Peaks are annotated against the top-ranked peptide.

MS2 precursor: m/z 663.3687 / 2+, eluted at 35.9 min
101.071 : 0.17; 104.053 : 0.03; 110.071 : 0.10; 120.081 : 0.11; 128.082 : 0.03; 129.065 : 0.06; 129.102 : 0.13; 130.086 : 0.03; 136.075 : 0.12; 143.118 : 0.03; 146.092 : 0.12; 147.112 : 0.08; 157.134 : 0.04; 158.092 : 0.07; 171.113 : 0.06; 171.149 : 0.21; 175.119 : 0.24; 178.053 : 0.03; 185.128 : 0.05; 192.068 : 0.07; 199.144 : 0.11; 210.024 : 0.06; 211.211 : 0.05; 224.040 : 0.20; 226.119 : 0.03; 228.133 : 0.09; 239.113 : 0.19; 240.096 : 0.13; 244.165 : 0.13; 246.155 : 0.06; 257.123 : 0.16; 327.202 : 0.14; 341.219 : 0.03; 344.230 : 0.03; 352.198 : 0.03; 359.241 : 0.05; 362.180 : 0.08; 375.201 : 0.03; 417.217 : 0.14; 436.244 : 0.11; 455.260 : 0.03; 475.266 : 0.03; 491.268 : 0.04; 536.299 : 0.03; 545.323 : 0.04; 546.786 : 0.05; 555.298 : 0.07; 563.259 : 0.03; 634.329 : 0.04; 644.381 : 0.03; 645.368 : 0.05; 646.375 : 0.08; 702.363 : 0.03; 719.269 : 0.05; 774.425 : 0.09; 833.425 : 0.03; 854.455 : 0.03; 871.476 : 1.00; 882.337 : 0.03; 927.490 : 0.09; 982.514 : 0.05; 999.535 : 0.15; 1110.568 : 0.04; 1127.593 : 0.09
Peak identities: 175.119 is y1; 246.155 is y2; 359.241 is y3; 545.323 is y4; 774.425 is y7; 871.476 is y8; 436.244 is y8^2; 999.535 is y9; 1127.593 is y10; 199.144 is b2; 327.202 is b3; 455.260 is b4; 158.092 is y1-NH3; 854.455 is y8-NH3; 982.514 is y9-NH3; 491.268 is y9-H2O^2; 1110.568 is y10-NH3; 555.298 is y10-H2O^2; 171.149 is a2; 129.065 is internal GA; 157.134 is internal LA-CO; 185.128 is internal LA; 226.119 is internal QP; 228.133 is internal VQ; 257.123 is internal QQ; 101.071 is immonium Q
Sequences that fit:
1. VVQQPGATWLAR: 0.99
Calculated monoisotopic mass: 1324.7252 Da | Matched intensity: 55% | Cleavages seen: 8 of 11 | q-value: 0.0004 | Neutral mass: 1324.723 Da

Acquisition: Proteins were digested with trypsin. Run on Q Exactive HF.